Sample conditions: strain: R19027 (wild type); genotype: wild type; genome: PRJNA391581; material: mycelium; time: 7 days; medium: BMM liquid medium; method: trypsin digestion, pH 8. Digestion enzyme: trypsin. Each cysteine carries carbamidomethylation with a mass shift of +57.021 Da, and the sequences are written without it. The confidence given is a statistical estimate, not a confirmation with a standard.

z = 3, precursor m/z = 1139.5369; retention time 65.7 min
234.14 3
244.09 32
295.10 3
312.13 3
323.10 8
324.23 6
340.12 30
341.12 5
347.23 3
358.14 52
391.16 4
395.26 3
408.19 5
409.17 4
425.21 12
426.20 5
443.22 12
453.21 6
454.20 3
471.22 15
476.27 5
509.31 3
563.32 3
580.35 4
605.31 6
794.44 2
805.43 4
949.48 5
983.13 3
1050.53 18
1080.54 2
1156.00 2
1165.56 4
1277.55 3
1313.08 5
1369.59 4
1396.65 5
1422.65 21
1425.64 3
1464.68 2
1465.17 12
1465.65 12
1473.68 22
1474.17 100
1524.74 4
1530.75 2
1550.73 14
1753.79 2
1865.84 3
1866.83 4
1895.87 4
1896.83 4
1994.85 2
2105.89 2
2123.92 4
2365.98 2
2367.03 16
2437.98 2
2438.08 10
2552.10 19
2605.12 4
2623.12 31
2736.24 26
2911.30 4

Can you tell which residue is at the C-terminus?
The residue is lysine (K).

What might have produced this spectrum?
ENNIPIIANAGWQENSDKPCDTGSSIEELSK, almost certain

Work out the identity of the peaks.
234.14,y2
244.09,b2
324.23,internal IPI
340.12,b3-H2O
347.23,y3
358.14,b3
395.26,internal PIIA
443.22,a4
453.21,b4-H2O
454.20,b4-NH3
471.22,b4
476.27,y4
509.31,internal PIIAN
580.35,internal PIIANA
605.31,y5
794.44,b7
805.43,y7
949.48,y9
1050.53,y10
1165.56,y11
1422.65,y13
1464.68,y27-H2O^2
1465.17,y27-NH3^2
1473.68,y27^2
1550.73,b14
1866.83,b17
2105.89,y19-H2O
2123.92,y19
2367.03,b21
2438.08,y22
2552.10,y23
2605.12,y24-H2O
2623.12,y24
2736.24,y25

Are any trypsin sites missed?
No site was missed.

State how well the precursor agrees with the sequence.
The calculated m/z comes out at 1139.5352, for an error of +1.5 ppm.